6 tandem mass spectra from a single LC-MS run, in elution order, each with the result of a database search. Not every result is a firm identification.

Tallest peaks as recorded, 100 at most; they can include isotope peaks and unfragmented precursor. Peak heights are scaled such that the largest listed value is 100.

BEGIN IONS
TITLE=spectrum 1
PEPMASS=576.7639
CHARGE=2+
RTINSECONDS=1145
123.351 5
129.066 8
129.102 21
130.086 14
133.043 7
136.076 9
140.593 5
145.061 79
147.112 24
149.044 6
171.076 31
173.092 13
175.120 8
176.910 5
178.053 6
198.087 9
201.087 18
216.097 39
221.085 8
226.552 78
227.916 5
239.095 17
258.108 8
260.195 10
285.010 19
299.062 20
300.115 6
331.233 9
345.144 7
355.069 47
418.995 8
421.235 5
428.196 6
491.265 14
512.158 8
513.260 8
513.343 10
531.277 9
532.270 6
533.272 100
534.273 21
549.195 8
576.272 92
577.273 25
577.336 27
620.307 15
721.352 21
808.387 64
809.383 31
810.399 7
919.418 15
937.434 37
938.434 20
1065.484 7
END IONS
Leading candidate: SGAESTEC[Carbamidomethyl]ALK [confident]
Calculated monoisotopic mass: 1151.5129 Da
Share of listed intensity explained: 44%
Organism: Fervidobacterium pennivorans
Peaks accounted for:
  129.07 int(GA)
  129.10 y1-H2O
  130.09 y1-NH3
  133.04 imm. C(cam)
  145.06 b2
  147.11 y1
  173.09 int(AE-CO)
  198.09 b3-H2O
  201.09 int(AE)
  216.10 b3
  258.11 int(GAE)
  260.20 y2
  331.23 y3
  345.14 b4
  491.27 y4
  620.31 y5
  721.35 y6
  808.39 y7
  809.38 y7 isotope
  919.42 y8-H2O
  937.43 y8
  938.43 y8 isotope
  1065.48 y10

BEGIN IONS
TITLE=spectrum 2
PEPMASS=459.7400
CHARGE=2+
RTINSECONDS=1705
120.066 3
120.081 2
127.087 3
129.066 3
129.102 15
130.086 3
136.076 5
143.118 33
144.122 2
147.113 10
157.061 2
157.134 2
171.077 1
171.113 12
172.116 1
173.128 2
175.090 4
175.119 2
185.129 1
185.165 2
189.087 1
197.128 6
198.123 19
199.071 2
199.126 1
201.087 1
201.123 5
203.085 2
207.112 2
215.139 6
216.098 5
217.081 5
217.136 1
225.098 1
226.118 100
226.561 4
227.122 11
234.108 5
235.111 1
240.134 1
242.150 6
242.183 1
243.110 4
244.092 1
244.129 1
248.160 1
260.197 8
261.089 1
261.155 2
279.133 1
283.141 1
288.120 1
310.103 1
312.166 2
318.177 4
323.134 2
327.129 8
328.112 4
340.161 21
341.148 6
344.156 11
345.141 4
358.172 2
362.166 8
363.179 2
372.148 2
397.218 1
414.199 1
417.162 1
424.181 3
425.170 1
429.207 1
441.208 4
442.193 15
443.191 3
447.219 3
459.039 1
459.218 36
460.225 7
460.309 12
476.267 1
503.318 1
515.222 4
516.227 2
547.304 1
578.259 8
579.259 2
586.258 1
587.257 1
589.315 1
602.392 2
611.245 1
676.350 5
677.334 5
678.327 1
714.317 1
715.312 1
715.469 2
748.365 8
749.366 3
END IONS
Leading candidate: GIAVMEGNK [confident]
Calculated monoisotopic mass: 917.4641 Da
Share of listed intensity explained: 23%
Organism: Fervidobacterium pennivorans
Peaks accounted for:
  129.10 y1-H2O
  130.09 y1-NH3
  143.12 a2
  144.12 a2 isotope
  147.11 y1
  171.11 b2
  172.12 b2 isotope
  242.15 b3
  244.13 y2-NH3
  261.16 y2
  318.18 y3
  429.21 y4-H2O
  447.22 y4
  578.26 y5
  579.26 y5 isotope
  677.33 y6
  748.37 y7
  749.37 y7 isotope

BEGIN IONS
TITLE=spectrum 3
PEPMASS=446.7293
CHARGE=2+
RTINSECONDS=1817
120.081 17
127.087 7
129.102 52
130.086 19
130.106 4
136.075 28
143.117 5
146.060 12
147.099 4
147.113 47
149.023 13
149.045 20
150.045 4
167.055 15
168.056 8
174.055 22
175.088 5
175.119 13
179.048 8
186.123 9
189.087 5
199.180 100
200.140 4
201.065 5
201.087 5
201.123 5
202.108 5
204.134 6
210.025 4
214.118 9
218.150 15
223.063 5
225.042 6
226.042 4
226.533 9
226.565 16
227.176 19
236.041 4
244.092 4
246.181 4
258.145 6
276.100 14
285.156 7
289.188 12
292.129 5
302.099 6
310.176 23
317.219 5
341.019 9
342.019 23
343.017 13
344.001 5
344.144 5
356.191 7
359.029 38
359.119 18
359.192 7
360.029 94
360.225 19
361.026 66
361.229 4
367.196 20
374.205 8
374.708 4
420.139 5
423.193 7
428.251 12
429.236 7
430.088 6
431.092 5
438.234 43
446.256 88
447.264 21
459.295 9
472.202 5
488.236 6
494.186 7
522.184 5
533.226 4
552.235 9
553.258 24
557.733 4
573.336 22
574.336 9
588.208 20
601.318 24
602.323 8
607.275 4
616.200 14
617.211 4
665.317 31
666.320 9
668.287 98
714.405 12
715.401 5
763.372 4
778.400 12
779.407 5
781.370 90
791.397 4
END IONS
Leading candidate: TW[Dioxidation]NVAAAK [tentative]
Peaks accounted for:
  129.10 y1-H2O
  130.09 y1-NH3
  130.11 y1-H2O isotope
  147.11 y1
  200.14 y2-H2O
  201.12 y2-NH3
  218.15 y2
  289.19 y3
  292.13 a2
  360.23 y4
  361.23 y4 isotope
  459.30 y5
  533.23 b4
  573.34 y6
  574.34 y6 isotope
  791.40 y7

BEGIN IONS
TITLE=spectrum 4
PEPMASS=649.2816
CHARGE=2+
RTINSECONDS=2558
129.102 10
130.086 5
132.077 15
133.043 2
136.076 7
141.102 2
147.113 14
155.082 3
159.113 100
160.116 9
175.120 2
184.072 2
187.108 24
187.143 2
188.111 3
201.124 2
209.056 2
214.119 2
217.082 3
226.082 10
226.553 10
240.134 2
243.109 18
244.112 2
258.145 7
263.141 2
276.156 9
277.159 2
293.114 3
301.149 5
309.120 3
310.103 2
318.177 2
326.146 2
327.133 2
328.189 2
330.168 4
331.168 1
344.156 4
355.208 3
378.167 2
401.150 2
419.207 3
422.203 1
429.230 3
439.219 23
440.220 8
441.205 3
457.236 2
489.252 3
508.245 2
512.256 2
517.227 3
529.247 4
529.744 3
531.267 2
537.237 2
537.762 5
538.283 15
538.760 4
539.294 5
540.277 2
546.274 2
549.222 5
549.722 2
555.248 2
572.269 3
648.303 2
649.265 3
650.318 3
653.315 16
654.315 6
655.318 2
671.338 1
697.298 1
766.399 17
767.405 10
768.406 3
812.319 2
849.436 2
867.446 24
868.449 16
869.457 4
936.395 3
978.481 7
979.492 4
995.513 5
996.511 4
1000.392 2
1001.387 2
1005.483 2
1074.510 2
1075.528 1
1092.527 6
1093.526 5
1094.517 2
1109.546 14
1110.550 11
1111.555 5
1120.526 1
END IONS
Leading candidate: LSPGMDYDPM[Oxidation]R [tentative]
Peaks accounted for:
  136.08 imm. Y
  175.12 y1
  201.12 b2
  355.21 y3-CH4SO
  419.21 y3
  517.23 y9-CH4SO++
  549.22 y9++
  549.72 y9++ isotope
  697.30 y5
  812.32 y6
  936.40 y8-CH4SO
  1000.39 y8
  1001.39 y8 isotope

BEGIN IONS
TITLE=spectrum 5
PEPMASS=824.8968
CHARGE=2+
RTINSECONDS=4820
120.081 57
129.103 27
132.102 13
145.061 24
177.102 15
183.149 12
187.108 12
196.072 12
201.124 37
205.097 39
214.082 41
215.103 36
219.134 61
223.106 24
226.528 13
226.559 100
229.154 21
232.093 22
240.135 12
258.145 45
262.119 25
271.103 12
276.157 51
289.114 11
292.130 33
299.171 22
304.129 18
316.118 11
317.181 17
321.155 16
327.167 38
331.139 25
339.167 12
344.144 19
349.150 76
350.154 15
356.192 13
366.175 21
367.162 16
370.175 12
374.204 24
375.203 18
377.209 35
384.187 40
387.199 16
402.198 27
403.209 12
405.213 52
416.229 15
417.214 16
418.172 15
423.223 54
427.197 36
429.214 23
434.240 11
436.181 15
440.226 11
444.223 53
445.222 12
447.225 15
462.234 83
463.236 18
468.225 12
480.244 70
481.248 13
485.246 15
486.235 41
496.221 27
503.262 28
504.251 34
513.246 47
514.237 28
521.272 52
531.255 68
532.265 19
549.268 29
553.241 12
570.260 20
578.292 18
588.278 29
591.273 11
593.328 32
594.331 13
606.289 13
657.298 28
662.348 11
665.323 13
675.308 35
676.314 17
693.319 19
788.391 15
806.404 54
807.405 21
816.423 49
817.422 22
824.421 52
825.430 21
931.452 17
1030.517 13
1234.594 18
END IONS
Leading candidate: VDEAGFVDPWGVKTE [fairly confident]
Calculated monoisotopic mass: 1647.7781 Da
Share of listed intensity explained: 10%
Organism: Fervidobacterium pennivorans
Peaks accounted for:
  120.08 imm. F
  187.11 a2
  215.10 b2
  344.14 b3
  377.21 y3
  816.42 y7
  817.42 y7 isotope
  931.45 y8
  1030.52 y9
  1234.59 y11

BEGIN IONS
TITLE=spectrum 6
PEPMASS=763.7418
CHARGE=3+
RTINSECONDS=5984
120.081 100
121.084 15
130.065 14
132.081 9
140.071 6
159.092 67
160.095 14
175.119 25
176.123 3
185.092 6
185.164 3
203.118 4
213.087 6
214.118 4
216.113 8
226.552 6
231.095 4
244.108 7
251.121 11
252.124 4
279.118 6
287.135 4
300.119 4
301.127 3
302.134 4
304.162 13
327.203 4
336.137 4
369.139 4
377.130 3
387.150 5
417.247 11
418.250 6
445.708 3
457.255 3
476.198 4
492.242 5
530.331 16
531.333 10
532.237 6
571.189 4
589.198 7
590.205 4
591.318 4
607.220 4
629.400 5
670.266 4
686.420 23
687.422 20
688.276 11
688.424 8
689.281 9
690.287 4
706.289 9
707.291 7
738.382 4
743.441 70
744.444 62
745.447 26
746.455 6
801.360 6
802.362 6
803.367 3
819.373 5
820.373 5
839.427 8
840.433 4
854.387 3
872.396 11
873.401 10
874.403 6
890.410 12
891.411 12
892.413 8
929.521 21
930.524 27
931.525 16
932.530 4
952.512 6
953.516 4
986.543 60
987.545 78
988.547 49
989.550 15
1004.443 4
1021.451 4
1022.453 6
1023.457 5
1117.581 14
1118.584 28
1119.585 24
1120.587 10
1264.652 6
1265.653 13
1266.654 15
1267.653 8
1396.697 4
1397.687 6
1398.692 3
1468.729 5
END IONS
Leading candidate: LSFTEPGVYDLIITFVSGNSK picked at isotope +2 [tentative]
Peaks accounted for:
  120.08 imm. F
  121.08 imm. F isotope
  492.24 y5
  591.32 y6
  738.38 y7
  839.43 y8
  840.43 y8 isotope
  952.51 y9
  953.52 y9 isotope

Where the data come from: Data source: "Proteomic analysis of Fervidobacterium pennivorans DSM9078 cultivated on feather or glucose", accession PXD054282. Sample: Fervidobacterium pennivorans DSM 9078. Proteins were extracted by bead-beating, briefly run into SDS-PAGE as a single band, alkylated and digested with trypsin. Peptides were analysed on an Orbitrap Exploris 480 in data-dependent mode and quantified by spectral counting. The sample: strain: DSM 9078; genome: CP003260. The peptides come from proteins digested with trypsin. Measured on Orbitrap Exploris 480.